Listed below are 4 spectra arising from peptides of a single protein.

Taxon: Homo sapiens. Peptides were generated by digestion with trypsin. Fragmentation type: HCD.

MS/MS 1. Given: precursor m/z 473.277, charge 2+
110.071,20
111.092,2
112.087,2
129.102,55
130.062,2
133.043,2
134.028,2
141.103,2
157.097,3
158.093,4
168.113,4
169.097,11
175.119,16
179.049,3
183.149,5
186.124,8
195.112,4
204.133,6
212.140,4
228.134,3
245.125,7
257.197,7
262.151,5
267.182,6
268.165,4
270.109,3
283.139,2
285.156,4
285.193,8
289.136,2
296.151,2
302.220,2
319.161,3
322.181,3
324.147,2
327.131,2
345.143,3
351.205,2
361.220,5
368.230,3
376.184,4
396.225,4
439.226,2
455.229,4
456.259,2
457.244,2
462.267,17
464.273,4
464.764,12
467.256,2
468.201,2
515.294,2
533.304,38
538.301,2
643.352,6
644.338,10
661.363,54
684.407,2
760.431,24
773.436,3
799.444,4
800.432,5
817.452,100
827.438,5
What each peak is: 817.452 (y8) | 129.102 (int. GV-CO) | 661.363 (y6) | 533.304 (y5) | 760.431 (y7) | 462.267 (y4) | 175.119 (y1) | 464.764 (precursor-NH3^2+) | 169.097 (b2-NH3) | 644.338 (y6-NH3) | 186.124 (b2) | 285.193 (b3) | 245.125 (y2-NH3) | 257.197 (a3) | 643.352 (y6-H2O) | 267.182 (b3-H2O) | 262.151 (y2) | 361.220 (y3) | 800.432 (y8-NH3) | 464.273 (precursor-H2O^2+) | 799.444 (y8-H2O) | 268.165 (b3-NH3) | 396.225 (b4-NH3) | 168.113 (b2-H2O) | 158.093 (y1-NH3) | 285.156 (int. GVQ) | 228.134 (int. VQ) | 322.181 (y6-H2O^2+) | 157.097 (int. GV) | 112.087 (R-NH3 immonium) | 467.256 (b5-NH3) | 515.294 (y5-H2O) | 684.407 (b7)
Best candidate: KGVQATVSR
Reliability: almost certain, 99%
Alternative assignments: none close

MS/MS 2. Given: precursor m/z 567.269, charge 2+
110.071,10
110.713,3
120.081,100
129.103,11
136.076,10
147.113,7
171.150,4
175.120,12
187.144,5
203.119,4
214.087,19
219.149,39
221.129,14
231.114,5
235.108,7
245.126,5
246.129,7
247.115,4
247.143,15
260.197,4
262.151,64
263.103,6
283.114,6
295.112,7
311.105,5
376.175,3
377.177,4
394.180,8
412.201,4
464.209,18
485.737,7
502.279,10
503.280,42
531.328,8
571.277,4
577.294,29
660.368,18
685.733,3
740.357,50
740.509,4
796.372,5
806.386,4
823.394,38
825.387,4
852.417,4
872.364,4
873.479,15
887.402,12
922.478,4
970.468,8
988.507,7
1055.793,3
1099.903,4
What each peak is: 120.081 (F immonium) | 262.151 (y2) | 740.357 (y6) | 219.149 (a2) | 823.394 (y7-CH4SO) | 577.294 (y5) | 464.209 (y4) | 247.143 (b2) | 887.402 (y7) | 175.120 (y1) | 136.076 (Y immonium) | 394.180 (b3) | 970.468 (y8-CH4SO) | 295.112 (int. FM(ox)) | 245.126 (y2-NH3) | 311.105 (int. M(ox)Y) | 377.177 (y3)
Best candidate: VFM(ox)YLSDSR
Reliability: almost certain, 99%
Alternative assignments: none close

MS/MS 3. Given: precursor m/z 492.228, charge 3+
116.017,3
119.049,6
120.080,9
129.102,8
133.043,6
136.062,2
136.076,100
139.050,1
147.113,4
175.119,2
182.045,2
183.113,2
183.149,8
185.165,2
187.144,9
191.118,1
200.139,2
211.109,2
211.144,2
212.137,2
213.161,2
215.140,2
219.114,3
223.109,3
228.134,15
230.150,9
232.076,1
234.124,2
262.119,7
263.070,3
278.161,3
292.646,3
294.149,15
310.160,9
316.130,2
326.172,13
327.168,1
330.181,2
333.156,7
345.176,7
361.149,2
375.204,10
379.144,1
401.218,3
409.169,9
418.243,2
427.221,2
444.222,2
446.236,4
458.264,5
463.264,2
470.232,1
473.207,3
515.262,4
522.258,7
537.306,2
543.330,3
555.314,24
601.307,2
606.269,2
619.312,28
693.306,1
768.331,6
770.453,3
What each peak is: 136.076 (Y immonium) | 619.312 (y5) | 555.314 (y5-CH4SO) | 294.149 (y2) | 228.134 (b2) | 326.172 (int. PLD) | 375.204 (b3) | 120.080 (F immonium) | 310.160 (y5^2+) | 409.169 (y3) | 230.150 (y2-CH4SO) | 129.102 (y1-H2O) | 183.149 (int. PL-CO) | 262.119 (int. NF) | 333.156 (int. NFA) | 522.258 (y4) | 345.176 (y3-CH4SO) | 133.043 (C(cam) immonium) | 458.264 (y4-CH4SO) | 446.236 (b4) | 147.113 (y1) | 278.161 (y5-CH4SO^2+) | 473.207 (int. PLDM(ox)) | 263.070 (int. DM(ox)) | 219.114 (int. FA) | 211.109 (b2-NH3) | 234.124 (int. NF-CO) | 211.144 (int. PL) | 601.307 (y5-H2O) | 200.139 (a2) | 606.269 (b5) | 418.243 (a4) | 191.118 (int. FA-CO) | 232.076 (int. AC(cam)) | 379.144 (int. FAC(cam)) | 693.306 (b6)
Best candidate: INFAC(cam)SYPLDM(ox)K
Reliability: almost certain, 99%
Alternative assignments: none close

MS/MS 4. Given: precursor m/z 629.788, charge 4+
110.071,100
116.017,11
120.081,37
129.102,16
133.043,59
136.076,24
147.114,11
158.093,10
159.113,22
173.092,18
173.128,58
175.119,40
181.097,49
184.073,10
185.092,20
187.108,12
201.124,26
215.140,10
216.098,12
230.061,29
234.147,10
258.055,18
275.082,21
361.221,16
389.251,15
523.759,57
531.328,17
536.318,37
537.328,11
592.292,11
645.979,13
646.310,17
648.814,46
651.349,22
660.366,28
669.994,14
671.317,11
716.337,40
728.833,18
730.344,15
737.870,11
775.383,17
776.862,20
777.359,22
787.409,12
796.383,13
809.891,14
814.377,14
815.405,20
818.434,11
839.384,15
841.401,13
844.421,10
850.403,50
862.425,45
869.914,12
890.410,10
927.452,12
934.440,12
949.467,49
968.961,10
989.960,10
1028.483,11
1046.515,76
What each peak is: 110.071 (H immonium) | 1046.515 (y10) | 133.043 (a1) | 523.759 (y10^2+) | 949.467 (y9) | 862.425 (y8) | 175.119 (y1) | 660.366 (y6) | 275.082 (b2) | 258.055 (b2-NH3) | 531.328 (y5) | 775.383 (y7) | 361.221 (y3) | 839.384 (precursor^3+) | 671.317 (y13^2+) | 592.292 (y11^2+) | 1028.483 (y10-H2O) | 844.421 (y8-H2O) | 158.093 (y1-NH3)
Best candidate: C(cam)NTAAPM(ox)WLNGTHPSSDEGIVSR
Reliability: almost certain, 99%
Alternative assignments: none close

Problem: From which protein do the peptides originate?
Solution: Uromodulin (UMOD, P07911).

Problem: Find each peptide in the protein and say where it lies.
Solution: CNTAAPMWLNGTHPSSDEGIVSR (223-245), VFMYLSDSR (357-365), INFACSYPLDMK (421-432), KGVQATVSR (607-615).

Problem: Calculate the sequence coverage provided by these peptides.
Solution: 8% (53 of 640 residues).